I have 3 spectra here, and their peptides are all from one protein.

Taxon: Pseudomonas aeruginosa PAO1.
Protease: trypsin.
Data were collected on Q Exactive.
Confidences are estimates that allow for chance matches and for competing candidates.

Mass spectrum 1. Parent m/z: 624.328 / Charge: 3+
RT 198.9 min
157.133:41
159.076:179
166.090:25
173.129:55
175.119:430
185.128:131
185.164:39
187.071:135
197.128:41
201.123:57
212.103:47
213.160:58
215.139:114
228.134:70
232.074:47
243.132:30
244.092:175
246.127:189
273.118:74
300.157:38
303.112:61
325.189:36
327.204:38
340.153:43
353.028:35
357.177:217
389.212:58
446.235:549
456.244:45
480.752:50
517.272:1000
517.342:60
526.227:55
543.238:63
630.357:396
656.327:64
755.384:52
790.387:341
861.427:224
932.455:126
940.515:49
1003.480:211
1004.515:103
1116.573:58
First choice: GEINEIVLAAAC[Carbamidomethyl]IAGVDR
Certainty: 99%
Lower-ranked matches: none
Assignments: 175.119 [y(1)]; 389.212 [y(3)]; 446.235 [y(4)]; 517.272 [y(5)]; 630.357 [y(6)]; 790.387 [y(7)]; 861.427 [y(8)]; 932.455 [y(9)]; 1003.480 [y(10)]; 1116.573 [y(11)]; 187.071 [b(2)]; 300.157 [b(3)]; 543.238 [b(5)]; 656.327 [b(6)]; 755.384 [b(7)]; 273.118 [y(2)-NH3]; 159.076 [a(2)]; 157.133 [internal LA-CO]; 185.128 [internal LA]; 185.164 [internal IV-CO]; 213.160 [internal IV]; 215.139 [internal EI-CO]; 228.134 [internal IN]; 232.074 [internal AC[Carbamidomethyl]]; 243.132 [internal EI]; 244.092 [internal NE]; 303.112 [internal AAC[Carbamidomethyl]]; 327.204 [internal LAAA]; 357.177 [internal EIN]; 456.244 [internal NEIV]

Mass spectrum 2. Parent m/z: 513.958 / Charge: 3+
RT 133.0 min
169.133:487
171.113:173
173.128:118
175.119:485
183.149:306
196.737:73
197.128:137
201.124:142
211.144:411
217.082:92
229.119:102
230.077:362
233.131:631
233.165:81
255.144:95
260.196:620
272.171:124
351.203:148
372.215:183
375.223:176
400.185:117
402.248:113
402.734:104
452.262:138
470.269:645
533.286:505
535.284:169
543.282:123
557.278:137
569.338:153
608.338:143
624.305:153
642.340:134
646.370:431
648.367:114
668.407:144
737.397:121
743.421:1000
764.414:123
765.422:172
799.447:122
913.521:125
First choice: VAGVSEVVMVVPTPR
Certainty: 99%
Lower-ranked matches: none
Assignments: 175.119 [y(1)]; 272.171 [y(2)]; 470.269 [y(4)]; 569.338 [y(5)]; 668.407 [y(6)]; 799.447 [y(7)]; 171.113 [b(2)]; 543.282 [b(6)]; 642.340 [b(7)]; 255.144 [y(2)-NH3]; 452.262 [y(4)-H2O]
Apparently also in the isolation window: LGLPLMVQR, 2+, precursor 513.81. Ions: 402.248 [y(3)]; 533.286 [y(4)]; 646.370 [y(5)]; 743.421 [y(6)]; 913.521 [y(8)]

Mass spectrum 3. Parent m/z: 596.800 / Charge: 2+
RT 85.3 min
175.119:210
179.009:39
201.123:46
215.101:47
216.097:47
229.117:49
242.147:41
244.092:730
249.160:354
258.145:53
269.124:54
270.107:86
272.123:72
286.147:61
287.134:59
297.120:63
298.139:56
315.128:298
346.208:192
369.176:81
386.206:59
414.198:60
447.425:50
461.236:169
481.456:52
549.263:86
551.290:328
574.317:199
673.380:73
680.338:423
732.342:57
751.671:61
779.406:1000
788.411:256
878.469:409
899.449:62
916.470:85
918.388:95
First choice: GDAAVVEFTQR
Certainty: 99%
Lower-ranked matches: none
Assignments: 175.119 [y(1)]; 551.290 [y(4)]; 680.338 [y(5)]; 779.406 [y(6)]; 878.469 [y(7)]; 244.092 [b(3)]; 315.128 [b(4)]; 414.198 [b(5)]; 286.147 [y(2)-NH3]; 297.120 [b(4)-H2O]; 216.097 [a(3)]; 287.134 [a(4)]; 386.206 [a(5)]; 201.123 [internal VE-CO]; 229.117 [internal VE]
Apparently also in the isolation window: LYQDVLDAQK, 2+, precursor 596.81. Ions: 346.208 [y(3)]; 461.236 [y(4)]; 574.317 [y(5)]; 788.411 [y(7)]; 916.470 [y(8)]

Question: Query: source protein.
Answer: Histidinol dehydrogenase (hisD, Q9HVW9).

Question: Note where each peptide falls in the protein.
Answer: GDAAVVEFTQR (50-60), VAGVSEVVMVVPTPR (157-171), GEINEIVLAAACIAGVDR (172-189).

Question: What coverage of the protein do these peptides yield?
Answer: 10% of the sequence (44 out of 440 residues).